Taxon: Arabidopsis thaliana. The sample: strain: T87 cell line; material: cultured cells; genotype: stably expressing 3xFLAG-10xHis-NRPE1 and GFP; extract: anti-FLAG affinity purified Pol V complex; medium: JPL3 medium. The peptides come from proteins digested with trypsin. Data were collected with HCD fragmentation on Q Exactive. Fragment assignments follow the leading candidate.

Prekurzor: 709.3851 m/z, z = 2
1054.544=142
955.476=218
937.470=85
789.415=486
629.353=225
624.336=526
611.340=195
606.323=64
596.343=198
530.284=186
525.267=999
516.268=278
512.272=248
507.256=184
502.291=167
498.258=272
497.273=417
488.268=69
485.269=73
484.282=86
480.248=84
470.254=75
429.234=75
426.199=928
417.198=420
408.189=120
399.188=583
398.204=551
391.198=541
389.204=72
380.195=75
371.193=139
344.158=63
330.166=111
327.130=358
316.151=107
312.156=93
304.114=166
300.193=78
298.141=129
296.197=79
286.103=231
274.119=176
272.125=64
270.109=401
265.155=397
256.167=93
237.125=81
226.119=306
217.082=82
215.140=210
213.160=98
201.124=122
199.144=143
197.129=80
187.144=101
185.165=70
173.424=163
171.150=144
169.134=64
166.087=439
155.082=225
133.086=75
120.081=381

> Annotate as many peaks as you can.
* 166.087 = y(1)
* 265.155 = y(2)
* 789.415 = y(8)
* 215.140 = b(2)
* 330.166 = b(3)
* 417.198 = b(4)
* 530.284 = b(5)
* 629.353 = b(6)
* 955.476 = b(10)
* 1054.544 = b(11)
* 197.129 = b(2)-H2O
* 312.156 = b(3)-H2O
* 399.188 = b(4)-H2O
* 512.272 = b(5)-H2O
* 611.340 = b(6)-H2O
* 937.470 = b(10)-H2O
* 187.144 = a(2)
* 389.204 = a(4)
* 502.291 = a(5)
* 256.167 = internal GVV
* 270.109 = internal PGD
* 272.125 = internal DGV
* 286.103 = internal TDS-H2O
* 298.141 = internal DSI-H2O
* 300.193 = internal SIV
* 304.114 = internal TDS
* 316.151 = internal DSI
* 327.130 = internal PGDG
* 371.193 = internal DGVV
* 426.199 = internal PGDGV
* 525.267 = internal PGDGVV
* 120.081 = imm(F)

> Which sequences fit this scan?
ITDSIVPGDGVVVF
Posterior probability: 99%
Other candidates: none in contention

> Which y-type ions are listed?
y1, y2 and y8.